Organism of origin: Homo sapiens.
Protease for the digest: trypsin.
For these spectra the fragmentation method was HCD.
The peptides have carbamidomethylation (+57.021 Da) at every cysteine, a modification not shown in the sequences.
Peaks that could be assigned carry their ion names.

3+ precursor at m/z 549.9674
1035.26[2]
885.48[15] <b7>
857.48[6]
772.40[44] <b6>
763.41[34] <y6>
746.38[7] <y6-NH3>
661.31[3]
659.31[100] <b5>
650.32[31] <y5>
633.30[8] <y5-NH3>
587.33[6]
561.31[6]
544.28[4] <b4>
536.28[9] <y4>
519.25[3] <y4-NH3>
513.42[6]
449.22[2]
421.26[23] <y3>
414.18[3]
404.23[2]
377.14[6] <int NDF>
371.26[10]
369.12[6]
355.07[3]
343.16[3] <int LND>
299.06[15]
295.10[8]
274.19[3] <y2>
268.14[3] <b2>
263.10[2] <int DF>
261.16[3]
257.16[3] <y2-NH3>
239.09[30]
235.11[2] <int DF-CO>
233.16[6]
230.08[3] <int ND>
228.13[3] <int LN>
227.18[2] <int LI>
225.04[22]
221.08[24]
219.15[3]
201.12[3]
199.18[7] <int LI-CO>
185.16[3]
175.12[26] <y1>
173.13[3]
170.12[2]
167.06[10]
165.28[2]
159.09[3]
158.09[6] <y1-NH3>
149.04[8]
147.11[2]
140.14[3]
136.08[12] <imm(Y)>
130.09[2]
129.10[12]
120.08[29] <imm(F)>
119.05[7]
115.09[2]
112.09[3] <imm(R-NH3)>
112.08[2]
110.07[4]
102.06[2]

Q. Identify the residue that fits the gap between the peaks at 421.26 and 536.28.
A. The difference is 115.02, which corresponds to aspartate (D), residue mass 115.03.

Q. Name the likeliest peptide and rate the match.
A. (pyro)-QRYLDLILNDFVR
Probability: 0.99
Also possible: none in contention